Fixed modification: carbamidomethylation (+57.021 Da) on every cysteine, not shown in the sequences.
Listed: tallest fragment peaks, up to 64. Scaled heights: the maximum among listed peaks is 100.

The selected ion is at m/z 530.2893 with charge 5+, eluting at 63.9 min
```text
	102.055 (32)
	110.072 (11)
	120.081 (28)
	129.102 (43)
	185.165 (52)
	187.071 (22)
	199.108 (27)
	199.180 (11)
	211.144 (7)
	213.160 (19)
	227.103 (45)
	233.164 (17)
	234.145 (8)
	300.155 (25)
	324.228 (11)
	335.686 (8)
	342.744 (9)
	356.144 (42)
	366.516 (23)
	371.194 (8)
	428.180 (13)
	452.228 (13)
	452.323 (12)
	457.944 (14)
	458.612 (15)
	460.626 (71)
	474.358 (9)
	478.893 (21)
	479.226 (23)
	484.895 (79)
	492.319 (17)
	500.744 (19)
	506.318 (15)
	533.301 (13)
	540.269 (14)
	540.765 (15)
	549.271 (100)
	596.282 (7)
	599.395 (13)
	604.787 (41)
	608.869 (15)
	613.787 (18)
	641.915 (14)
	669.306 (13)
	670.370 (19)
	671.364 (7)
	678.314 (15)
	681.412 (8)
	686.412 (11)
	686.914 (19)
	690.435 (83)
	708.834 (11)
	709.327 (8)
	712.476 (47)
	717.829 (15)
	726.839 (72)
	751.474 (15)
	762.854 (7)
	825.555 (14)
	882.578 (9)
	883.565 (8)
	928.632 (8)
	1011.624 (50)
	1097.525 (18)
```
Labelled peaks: y2 +SK (234.145) | y5 +GKN (533.301) | y6 +H (670.370) | y6 2+ (335.686) | y9 2+ +SQD (500.744) | y10 +P (1097.525) | y10 2+ (549.271) | y10 3+ (366.516) | y11 2+ +E (613.787) | y12 2+ +E (678.314) | y13 2+ +P (726.839) | y13 3+ (484.895) | b5 (599.395) | b6 +L (712.476) | b7 +I (825.555) | b8 +G (882.578) | b9 +E (1011.624) | b9 2+ (506.318) | y1-H2O (129.102) | y10-H2O 2+ (540.269) | y11-H2O 2+ (604.787) | y12-H2O 2+ (669.306) | y13-H2O 2+ (717.829) | a2 (233.164) | int. GE (187.071) | int. PE-CO (199.108) | int. PL (211.144) | int. PE (227.103) | int. IGE (300.155) | int. PLL (324.228) | int. PEE (356.144) | int. GELA (371.194) | int. PSQD (428.180) | int. LKPL (452.323) | imm E (102.055) | imm H (110.072) | imm F (120.081)
ID: FLKPLLIGELAPEEPSQDHGKNSK (99%)
PTMs: none; Error: +3.2 ppm; Matched intensity: 65%; Cleavages seen: 13 of 23; Species: Homo sapiens; Order not shown by the fragments: F1-L5, L10-A11, S16-D18, G20-N22, S23-K24

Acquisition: Species sampled: Homo sapiens. Sample details: extract: whole proteome; method: triplex SILAC (light/medium/heavy), basic reversed-phase fractionation, Q Exactive; silac mix: light DMSO, medium lenalidomide 1 uM, heavy lenalidomide 10 uM; fraction: 02. Digest: trypsin. Precursors were fragmented using HCD.